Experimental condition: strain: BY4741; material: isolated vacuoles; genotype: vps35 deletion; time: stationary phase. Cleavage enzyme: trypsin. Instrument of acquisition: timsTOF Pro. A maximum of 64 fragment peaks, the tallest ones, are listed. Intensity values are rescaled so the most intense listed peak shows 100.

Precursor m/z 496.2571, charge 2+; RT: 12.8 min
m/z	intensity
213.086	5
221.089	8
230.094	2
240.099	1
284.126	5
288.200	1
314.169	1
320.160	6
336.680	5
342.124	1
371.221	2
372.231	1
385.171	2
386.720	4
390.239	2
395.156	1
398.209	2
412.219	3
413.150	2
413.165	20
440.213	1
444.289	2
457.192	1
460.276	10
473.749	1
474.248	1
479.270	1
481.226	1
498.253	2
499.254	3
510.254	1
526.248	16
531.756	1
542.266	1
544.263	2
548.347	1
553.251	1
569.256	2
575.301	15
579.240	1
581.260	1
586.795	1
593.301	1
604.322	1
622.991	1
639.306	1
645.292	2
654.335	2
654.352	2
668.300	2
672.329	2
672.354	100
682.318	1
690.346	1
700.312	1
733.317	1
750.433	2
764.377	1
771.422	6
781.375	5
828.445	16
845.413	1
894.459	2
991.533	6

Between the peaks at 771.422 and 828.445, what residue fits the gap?
Between the peaks lies a gap of 57.023, matching glycine (G), for which the residue mass is 57.021.

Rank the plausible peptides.
YGVPDAELK
Confidence: 99%

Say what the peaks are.
460.276 y4+; 575.301 y5+; 672.354 y6+; 336.680 y6++; 771.422 y7+; 828.445 y8+; 221.089 b2+; 320.160 b3+; 213.086 internal PD; 314.169 internal AEL; 413.165 internal PDAE; 526.248 internal PDAEL

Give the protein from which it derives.
Diacylglycerol O-acyltransferase 1 (DGA1, Q08650), residues 407 to 415.

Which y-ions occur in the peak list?
y4, y5, y6, y7 and y8.

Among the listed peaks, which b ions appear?
b2 and b3.

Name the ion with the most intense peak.
m/z 672.354 is identified as y6+, representing the last 6 residues (PDAELK), charge 1+.